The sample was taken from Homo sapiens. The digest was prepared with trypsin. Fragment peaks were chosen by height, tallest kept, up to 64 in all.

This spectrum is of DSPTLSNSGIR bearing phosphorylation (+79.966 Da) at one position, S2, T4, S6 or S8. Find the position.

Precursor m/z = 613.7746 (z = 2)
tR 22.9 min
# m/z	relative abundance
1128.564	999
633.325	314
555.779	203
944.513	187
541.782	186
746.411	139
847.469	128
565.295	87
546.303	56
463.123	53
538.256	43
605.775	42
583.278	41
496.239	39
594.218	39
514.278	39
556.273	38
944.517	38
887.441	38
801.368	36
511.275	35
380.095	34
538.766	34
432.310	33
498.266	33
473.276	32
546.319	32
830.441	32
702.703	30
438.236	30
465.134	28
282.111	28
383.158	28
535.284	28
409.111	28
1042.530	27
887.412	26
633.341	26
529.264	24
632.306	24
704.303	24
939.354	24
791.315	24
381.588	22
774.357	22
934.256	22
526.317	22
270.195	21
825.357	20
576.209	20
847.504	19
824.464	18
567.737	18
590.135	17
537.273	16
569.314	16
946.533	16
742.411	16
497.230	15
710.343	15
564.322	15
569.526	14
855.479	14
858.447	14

The residue carrying it is S2: DS(ph)PTLSNSGIR. The modification must be on S2, not on T4, to fit y8+ at 847.469 and y9+ at 944.517. Checked against y6+ at 633.325, y7+ at 746.411 and y8+ at 847.469: S2 fits, no fit for S6. With the modification on S2 there is a fit to y6+ at 633.325, y7+ at 746.411 and y8+ at 847.469; with it on S8 there is not.

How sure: 99%
Fragment matches: 282.11 b3-H3PO4+ | 383.16 b4-H3PO4+ | 463.12 b4-H2O+ | 496.24 b5-H3PO4+ | 529.26 y5-NH3+ | 546.30 y5+ | 576.21 b5-H2O+ | 583.28 b6-H3PO4+ | 594.22 b5+ | 633.33 y6+ | 746.41 y7+ | 830.44 y8-NH3+ | 847.47 y8+ | 939.35 b9+ | 944.52 y9+